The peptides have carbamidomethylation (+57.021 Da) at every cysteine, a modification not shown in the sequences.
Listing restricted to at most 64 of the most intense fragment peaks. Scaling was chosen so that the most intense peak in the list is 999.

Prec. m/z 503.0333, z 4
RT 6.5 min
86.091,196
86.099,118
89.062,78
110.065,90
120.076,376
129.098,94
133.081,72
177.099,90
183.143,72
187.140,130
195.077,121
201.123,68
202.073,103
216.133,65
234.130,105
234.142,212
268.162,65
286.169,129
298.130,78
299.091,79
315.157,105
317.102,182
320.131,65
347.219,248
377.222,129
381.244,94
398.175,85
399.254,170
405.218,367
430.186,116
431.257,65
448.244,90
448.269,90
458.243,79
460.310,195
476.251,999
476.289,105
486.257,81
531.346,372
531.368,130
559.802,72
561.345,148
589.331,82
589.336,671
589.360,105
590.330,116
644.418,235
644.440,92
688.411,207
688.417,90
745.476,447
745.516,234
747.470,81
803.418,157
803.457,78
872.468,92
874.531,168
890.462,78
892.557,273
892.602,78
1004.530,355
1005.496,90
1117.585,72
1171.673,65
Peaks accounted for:
| m/z | ion |
|---|---|
| 234.142 | y_2 |
| 460.310 | y_4 |
| 531.346 | y_5 |
| 644.440 | y_6 |
| 745.476 | y_7 |
| 892.557 | y_8 |
| 405.218 | b_4 |
| 476.251 | b_5 |
| 589.336 | b_6 |
| 688.411 | b_7 |
| 803.457 | b_8 |
| 890.462 | b_9 |
| 1004.530 | b_10 |
| 1117.585 | b_11 |
| 216.133 | y_2-H2O |
| 874.531 | y_8-H2O |
| 458.243 | b_5-H2O |
| 286.169 | b_6-H2O++ |
| 872.468 | b_9-H2O |
| 561.345 | a_6 |
| 268.162 | GPI internal |
| 399.254 | TIAL internal |
| 86.099 | imm(L/I) |
Candidate sequences:
1. HGPIALVDSNLFTIALLSK, probability 99%
Chemical formula: C93H153N23O26; Calculated mass: 2008.1357 Da; Bond coverage: 13 of 18; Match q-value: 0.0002; Source protein: Glutamine--fructose-6-phosphate aminotransferase [isomerizing] (glmS, O26060); Location: 496-514; Organism: Helicobacter pylori; Measured neutral mass: 2008.104 Da; Residues the ladder does not order: H1-I4, S18-K19

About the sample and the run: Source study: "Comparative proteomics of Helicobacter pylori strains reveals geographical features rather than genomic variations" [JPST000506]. Conditions of this sample: organism: Helicobacter pylori. Enzymatic digestion was performed using trypsin.